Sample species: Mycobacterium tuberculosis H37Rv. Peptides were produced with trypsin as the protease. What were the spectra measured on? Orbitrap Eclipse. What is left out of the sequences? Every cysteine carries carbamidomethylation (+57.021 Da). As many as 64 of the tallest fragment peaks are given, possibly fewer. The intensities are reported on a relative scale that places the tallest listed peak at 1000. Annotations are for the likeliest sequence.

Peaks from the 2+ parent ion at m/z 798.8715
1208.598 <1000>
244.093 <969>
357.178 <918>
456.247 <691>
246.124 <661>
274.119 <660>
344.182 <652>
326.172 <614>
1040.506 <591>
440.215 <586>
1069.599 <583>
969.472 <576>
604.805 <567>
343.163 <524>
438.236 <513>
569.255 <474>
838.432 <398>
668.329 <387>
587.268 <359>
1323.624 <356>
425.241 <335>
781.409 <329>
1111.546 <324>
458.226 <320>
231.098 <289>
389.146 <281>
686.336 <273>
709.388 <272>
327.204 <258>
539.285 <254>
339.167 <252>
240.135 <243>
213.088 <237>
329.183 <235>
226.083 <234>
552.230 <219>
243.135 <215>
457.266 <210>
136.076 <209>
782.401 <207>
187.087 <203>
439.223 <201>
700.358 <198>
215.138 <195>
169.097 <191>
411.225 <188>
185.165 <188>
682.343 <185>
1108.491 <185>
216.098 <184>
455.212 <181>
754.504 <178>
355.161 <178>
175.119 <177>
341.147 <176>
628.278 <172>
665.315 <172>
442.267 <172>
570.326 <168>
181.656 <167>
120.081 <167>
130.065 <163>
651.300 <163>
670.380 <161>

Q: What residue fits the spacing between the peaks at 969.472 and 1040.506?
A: The distance between the peaks is 71.034, which fits the residue mass of alanine (A), 71.037.

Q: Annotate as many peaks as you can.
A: {"y3": 438.236, "y6": 709.388, "y7": 838.432, "y8": 969.472, "y9": 1040.506, "y10": 1111.546, "y11": 1208.598, "y11++": 604.805, "y12": 1323.624, "b2": 274.119, "b3": 389.146, "b6": 628.278, "a2": 246.124, "internal PAA": 240.135, "internal DPAA": 355.161, "Y immonium": 136.076}

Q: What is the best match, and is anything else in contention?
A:
1) SWDPAAMESAIYQK | 99%

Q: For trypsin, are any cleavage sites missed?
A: Zero missed sites.

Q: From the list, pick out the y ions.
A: y3, y6, y7, y8, y9, y10, y11 and y12.

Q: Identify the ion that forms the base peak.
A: m/z: 1208.598 | Ion: y11 | Description: the last 11 residues (PAAMESAIYQK), charge 1+

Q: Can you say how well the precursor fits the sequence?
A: Calculated m/z 798.8718 implies an error of -0.3 ppm.